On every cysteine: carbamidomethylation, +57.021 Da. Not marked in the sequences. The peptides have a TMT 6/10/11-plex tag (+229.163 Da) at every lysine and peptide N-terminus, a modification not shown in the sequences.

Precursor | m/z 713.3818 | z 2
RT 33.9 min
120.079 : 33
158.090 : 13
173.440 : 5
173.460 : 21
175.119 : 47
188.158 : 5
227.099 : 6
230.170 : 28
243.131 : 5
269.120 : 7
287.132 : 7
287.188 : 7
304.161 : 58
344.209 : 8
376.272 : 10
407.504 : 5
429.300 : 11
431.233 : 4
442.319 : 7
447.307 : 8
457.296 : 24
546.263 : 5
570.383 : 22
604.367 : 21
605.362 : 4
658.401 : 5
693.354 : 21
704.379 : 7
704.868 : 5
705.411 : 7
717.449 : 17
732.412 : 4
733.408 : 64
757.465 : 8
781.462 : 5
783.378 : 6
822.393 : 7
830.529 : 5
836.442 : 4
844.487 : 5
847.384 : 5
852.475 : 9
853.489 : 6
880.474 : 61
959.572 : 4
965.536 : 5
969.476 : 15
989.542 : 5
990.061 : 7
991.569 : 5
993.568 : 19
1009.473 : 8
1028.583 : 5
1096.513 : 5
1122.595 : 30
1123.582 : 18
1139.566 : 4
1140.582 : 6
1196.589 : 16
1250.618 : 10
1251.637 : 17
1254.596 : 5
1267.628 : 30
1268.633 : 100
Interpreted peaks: imm. F at 120.079, y1-NH3 at 158.090, y1 at 175.119, whole tag at 230.170, int(IE) at 243.131, y2-NH3 at 287.132, b1 at 287.188, y2 at 304.161, b2 at 344.209, a3 at 429.300, b3 at 457.296, b4 at 604.367, y5 at 693.354, p-H2O++ at 704.379, p-NH3++ at 704.868, a5 at 705.411, b5 at 733.408, y6 at 822.393, a6 at 852.475, b6 at 880.474, y7 at 969.476, b7 at 993.568, b8 at 1122.595, y9 at 1139.566, b9 at 1251.637
Rank 1: GGLFEFIEER
Confidence: firm, 99%
Modifications: only the fixed ones | Chemical formula: C63[13C]4H101N14[15N]O19 | Theoretical neutral mass: 1424.7503 Da | Error: -0.9 ppm | Bond coverage: 9 of 9 | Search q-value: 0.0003

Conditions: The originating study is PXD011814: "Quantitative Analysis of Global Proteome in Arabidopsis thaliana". The analysed material came from Arabidopsis thaliana. The sample: material: seedling. The proteins were cleaved with trypsin. Setup: Q Exactive, HCD.